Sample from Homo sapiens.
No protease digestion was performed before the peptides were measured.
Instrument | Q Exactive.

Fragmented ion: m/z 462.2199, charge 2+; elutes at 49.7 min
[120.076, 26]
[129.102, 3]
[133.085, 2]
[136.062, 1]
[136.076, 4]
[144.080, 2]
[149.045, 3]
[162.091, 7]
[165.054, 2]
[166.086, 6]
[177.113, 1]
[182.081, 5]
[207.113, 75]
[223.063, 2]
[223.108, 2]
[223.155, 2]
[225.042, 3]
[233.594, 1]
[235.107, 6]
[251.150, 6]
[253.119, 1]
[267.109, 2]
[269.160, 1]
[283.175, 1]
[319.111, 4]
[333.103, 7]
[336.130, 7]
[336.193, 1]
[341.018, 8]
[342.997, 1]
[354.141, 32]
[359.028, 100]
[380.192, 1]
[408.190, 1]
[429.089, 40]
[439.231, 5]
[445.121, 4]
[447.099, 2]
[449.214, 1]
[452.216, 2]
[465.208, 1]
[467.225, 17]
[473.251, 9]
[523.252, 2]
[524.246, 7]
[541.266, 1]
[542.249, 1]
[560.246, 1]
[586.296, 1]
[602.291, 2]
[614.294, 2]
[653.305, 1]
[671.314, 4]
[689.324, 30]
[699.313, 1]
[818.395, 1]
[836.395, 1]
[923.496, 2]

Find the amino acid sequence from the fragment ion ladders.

For precursor m/z 462.2199 and charge 2+: neutral mass 922.425 Da.

Starting from water plus a proton (19.018), the y series reads from the C-terminus:
y1 166.086: +147.068 = F
y2 223.108: +57.022 = G
y3 336.193: +113.085 = L/I
y4 473.251: +137.058 = H
y5 602.291: +129.040 = E
y6 689.324: +87.033 = S
y7 836.395: +147.071 = F
Gap from the last y ion to MH+: 87.04 = S

For the matched peptide, SFSEHLGF, the calculated mass is 922.418 Da. The steps do not tell L from I, so the letters chosen there are not shown by the ladders.

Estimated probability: 99%
Labelled peaks:
ion	m/z
y1	166.086
y2	223.108
y3	336.193
y4	473.251
y5	602.291
y6	689.324
y7	836.395
b2	235.107
y6-H2O	671.314
a2	207.113
internal-SEH-H2O	336.130
internal-SEH	354.141
internal-EHL	380.192
internal-SEHL	467.225